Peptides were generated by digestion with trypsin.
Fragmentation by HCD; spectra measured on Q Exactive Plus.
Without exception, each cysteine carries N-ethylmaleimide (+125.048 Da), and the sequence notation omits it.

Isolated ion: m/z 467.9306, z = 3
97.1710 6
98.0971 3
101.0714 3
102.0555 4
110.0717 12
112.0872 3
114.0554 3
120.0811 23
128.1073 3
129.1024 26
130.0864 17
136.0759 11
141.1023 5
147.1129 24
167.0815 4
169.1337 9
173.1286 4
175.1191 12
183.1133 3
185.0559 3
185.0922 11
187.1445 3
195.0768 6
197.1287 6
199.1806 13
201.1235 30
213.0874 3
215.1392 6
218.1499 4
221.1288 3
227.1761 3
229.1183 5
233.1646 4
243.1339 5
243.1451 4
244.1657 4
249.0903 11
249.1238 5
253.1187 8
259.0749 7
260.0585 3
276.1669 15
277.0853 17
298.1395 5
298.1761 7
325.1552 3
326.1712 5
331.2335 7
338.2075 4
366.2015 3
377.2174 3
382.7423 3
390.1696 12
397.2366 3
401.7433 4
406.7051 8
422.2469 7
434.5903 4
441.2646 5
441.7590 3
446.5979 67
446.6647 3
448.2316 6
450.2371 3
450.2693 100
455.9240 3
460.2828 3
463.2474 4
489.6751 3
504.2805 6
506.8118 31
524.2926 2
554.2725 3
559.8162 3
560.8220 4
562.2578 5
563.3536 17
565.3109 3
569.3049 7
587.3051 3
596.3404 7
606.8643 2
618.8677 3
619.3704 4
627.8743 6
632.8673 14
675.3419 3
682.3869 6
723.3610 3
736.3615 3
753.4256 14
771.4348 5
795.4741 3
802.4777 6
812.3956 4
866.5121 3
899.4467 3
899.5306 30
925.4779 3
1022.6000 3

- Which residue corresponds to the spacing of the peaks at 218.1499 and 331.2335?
  Gap of 113.0836 observed, consistent with residue mass 113.0841 for leucine or isoleucine (L/I).

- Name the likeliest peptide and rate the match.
  M(ox)ELLPSIRDLAK (99%)

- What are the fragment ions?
  147.1129 -> y1; 218.1499 -> y2; 331.2335 -> y3; 802.4777 -> y7; 401.7433 -> y7^2; 899.5306 -> y8; 450.2693 -> y8^2; 506.8118 -> y9^2; 338.2075 -> y9^3; 563.3536 -> y10^2; 627.8743 -> y11^2; 277.0853 -> b2; 390.1696 -> b3; 129.1024 -> y1-18; 130.0864 -> y1-17; 201.1235 -> y2-17; 441.2646 -> y8-18^2; 441.7590 -> y8-17^2; 618.8677 -> y11-18^2; 213.0874 -> b2-64; 259.0749 -> b2-18; 326.1712 -> b3-64; 249.0903 -> a2; 446.5979 -> precursor-64^3; 167.0815 -> internal-PS-18; 185.0922 -> internal-PS; 199.1806 -> internal-LL-28; 215.1392 -> internal-EL-28; 227.1761 -> internal-LL; 229.1183 -> internal-DL; 243.1339 -> internal-EL; 298.1761 -> internal-LPS; 569.3049 -> internal-PSIRD; 682.3869 -> internal-PSIRDL; 102.0555 -> imm. E; 112.0872 -> imm. R-17; 619.3704 -> y11-18^2 isotope